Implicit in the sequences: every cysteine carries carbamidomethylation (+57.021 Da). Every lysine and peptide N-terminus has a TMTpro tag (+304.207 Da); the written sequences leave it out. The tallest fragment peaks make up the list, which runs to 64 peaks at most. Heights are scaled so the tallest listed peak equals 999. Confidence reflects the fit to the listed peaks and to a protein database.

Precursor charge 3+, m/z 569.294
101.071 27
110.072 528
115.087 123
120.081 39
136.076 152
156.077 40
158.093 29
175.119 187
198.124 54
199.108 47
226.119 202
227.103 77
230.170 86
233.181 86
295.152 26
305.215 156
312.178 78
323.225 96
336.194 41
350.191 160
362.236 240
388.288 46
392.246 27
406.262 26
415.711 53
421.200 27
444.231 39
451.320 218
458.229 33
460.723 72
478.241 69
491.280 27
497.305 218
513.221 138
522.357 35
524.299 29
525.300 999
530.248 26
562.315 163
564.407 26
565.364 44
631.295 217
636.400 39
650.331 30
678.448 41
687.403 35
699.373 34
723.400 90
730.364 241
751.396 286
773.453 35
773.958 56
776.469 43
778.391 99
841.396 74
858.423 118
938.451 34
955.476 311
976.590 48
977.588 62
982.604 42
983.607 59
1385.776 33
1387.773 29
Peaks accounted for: 101.071 Q immonium; 110.072 H immonium; 136.076 Y immonium; 158.093 y1-NH3+; 175.119 y1+; 198.124 int PQ-CO; 199.108 int PE-CO; 226.119 int PQ; 227.103 int PE; 295.152 y2-NH3+; 305.215 whole tag; 312.178 y2+; 362.236 b1+; 421.200 y6-NH3++; 478.241 y7++; 497.305 a2+; 513.221 y3-NH3+; 525.300 b2+; 530.248 y3+; 631.295 y4+; 723.400 a4+; 730.364 y5+; 751.396 b4+; 841.396 y6-NH3+; 858.423 y6+; 938.451 y7-NH3+; 955.476 y7+
Sequences that fit:
* GYPEPQVTW[Dioxidation]HR | probable
Modifications: dioxidation on W9
Calculated mass: 1704.8545 Da
Backbone bonds with an ion: 9 of 10
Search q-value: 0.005
Order taken from the database: P3-E4

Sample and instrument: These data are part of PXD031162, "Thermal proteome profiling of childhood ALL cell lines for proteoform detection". Organism: Homo sapiens. Proteins were cut into peptides with trypsin. The instrument in this experiment was Q Exactive HF; ions were fragmented by HCD.